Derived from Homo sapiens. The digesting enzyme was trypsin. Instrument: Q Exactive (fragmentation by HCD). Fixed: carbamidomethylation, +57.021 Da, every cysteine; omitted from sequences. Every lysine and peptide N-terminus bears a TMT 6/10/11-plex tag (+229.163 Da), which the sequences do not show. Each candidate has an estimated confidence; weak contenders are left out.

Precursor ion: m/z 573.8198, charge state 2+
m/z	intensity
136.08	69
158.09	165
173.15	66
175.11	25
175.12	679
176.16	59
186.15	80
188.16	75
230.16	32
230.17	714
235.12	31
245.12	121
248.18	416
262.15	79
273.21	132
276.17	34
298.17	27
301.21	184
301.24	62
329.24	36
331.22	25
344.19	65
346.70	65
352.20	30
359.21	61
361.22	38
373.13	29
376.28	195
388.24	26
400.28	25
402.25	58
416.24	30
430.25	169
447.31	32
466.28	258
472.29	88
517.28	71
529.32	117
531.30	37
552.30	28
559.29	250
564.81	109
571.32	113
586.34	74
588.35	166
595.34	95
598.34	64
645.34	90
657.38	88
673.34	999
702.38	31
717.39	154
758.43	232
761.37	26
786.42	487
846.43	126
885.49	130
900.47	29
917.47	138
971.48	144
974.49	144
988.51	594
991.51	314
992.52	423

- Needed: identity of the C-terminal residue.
  Arginine (R).

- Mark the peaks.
  175.12 [y1+ +R], 262.15 [y2+ +S], 361.22 [y3+ +V], 588.35 [y5+ +NI], 717.39 [y6+ +E], 846.43 [y7+ +E], 301.21 [b1+ +A], 430.25 [b2+ +E], 559.29 [b3+ +E], 673.34 [b4+ +N], 786.42 [b5+ +I], 885.49 [b6+ +V], 158.09 [y1-NH3+], 245.12 [y2-NH3+], 344.19 [y3-NH3+], 571.32 [y5-NH3+], 273.21 [a1+], 402.25 [a2+], 531.30 [a3+], 645.34 [a4+], 758.43 [a5+], 564.81 [precursor-H2O++], 373.13 [int(EEN)], 230.17 [tag ion]

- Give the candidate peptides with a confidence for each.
  AEENIVSR [99%]

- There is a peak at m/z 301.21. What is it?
  m/z 301.21 represents b1+, namely the first residue (A), charge 1+.

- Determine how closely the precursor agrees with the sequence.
  The theoretical value, m/z 573.8194, yields a relative error of +0.6 ppm.

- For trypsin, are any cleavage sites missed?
  Zero missed sites.